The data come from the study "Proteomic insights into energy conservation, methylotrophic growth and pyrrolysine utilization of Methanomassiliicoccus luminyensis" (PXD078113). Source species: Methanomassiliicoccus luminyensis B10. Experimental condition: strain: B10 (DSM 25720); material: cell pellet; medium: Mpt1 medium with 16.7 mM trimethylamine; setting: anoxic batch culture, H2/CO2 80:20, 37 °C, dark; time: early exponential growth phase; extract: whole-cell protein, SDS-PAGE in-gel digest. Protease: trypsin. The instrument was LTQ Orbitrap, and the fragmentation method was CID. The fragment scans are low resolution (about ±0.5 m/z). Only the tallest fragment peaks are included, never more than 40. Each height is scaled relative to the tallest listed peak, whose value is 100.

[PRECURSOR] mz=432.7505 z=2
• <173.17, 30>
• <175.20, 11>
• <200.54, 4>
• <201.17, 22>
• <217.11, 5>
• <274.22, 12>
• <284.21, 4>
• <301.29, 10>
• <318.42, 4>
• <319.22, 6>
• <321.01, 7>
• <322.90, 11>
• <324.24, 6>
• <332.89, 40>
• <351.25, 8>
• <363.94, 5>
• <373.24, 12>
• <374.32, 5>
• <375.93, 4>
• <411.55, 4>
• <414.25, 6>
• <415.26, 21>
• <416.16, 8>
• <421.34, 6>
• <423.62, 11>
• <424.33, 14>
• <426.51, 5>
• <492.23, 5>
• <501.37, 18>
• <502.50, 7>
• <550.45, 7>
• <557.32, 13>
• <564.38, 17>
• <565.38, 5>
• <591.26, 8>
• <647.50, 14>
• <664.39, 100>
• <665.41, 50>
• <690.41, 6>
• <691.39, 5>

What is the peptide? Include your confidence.
SLYQVVR - 98%

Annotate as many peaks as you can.
175.20 y1 +R; 274.22 y2 +V; 373.24 y3 +V; 501.37 y4 +Q; 664.39 y5 +Y; 332.89 y5^2; 201.17 b2 +SL; 492.23 b4 +YQ; 591.26 b5 +V; 690.41 b6 +V; 173.17 a2; 423.62 parent-H2O^2; 502.50 y4+i; 665.41 y5+i